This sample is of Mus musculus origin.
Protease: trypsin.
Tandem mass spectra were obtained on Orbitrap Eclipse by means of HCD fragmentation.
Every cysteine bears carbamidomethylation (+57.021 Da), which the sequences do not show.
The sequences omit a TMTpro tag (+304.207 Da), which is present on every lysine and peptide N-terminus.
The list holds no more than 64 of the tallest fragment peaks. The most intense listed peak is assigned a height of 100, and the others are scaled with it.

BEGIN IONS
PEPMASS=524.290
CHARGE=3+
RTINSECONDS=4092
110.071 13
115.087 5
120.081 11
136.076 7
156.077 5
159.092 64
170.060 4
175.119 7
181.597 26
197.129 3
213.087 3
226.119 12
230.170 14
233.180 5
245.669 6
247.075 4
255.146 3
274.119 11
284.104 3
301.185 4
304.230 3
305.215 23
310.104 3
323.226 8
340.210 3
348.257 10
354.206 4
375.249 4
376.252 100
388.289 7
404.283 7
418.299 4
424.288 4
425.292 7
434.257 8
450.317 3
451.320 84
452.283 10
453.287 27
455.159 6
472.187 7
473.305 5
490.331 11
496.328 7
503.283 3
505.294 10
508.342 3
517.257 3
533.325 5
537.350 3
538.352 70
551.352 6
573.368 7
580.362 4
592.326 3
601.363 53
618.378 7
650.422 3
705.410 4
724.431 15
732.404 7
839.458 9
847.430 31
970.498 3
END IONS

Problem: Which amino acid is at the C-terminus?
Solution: It is lysine (K).

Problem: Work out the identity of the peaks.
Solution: y1 +K = 451.320 | y2 +S = 538.352 | y3 +W = 724.431 | y4 +D = 839.458 | y5 +M = 970.498 | b1 +A = 376.252 | b2 +P = 473.305 | b3 +Q = 601.363 | b4 +M = 732.404 | b5 +D = 847.430 | y3-NH3 2+ = 354.206 | a1 = 348.257 | a3 = 573.368 | int PQ = 226.119 | int MD = 247.075 | int WS = 274.119 | int PQMD = 472.187 | imm(W) = 159.092 | whole tag = 305.215

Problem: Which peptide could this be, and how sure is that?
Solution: APQMDWSK (confidence 99%)

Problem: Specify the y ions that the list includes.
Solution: y1, y2, y3, y4 and y5.